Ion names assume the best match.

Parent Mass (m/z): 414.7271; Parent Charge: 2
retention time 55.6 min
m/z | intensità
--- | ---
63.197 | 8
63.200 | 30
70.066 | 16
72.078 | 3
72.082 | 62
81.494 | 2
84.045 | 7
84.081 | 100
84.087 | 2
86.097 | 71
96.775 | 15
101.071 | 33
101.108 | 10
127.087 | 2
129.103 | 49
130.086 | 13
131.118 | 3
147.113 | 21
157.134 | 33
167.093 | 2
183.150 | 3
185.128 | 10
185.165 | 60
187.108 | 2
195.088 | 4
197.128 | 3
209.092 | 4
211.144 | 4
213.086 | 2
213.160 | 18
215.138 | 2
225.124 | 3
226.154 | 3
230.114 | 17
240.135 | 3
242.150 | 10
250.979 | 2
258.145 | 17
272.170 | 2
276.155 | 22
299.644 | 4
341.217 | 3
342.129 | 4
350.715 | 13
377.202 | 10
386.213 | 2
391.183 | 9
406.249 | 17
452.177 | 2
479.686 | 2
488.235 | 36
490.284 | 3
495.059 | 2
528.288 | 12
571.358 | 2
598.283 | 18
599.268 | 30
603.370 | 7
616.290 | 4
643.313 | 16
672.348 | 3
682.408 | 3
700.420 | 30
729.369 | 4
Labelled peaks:
| m/z | ion |
|---|---|
| 147.113 | y1 +K |
| 276.155 | y2 +E |
| 391.183 | y3 +D |
| 488.235 | y4 +P |
| 616.290 | y5 +Q |
| 729.369 | y6 +L |
| 213.160 | b2 +VL |
| 341.217 | b3 +Q |
| 129.103 | y1-18 |
| 130.086 | y1-17 |
| 258.145 | y2-18 |
| 598.283 | y5-18 |
| 599.268 | y5-17 |
| 299.644 | y5-18(2+) |
| 185.165 | a2 |
| 213.086 | int(PD) |
| 242.150 | int(LQ) |
| 342.129 | int(PDE) |
| 70.066 | immonium P |
| 72.082 | immonium V |
| 84.045 | immonium E-18 |
| 84.081 | immonium K-17 |
| 86.097 | immonium L/I |
| 101.071 | immonium Q |
| 101.108 | immonium K |
Candidate sequences:
  VLQPDEK [0.99]
Modified residues: none; Formula: C36H61N9O13; Backbone bonds with an ion: 6 of 6; Neutral mass: 827.440 Da

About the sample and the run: Peptides were produced with trypsin as the protease. Fragment spectra were generated by HCD and measured on Q Exactive.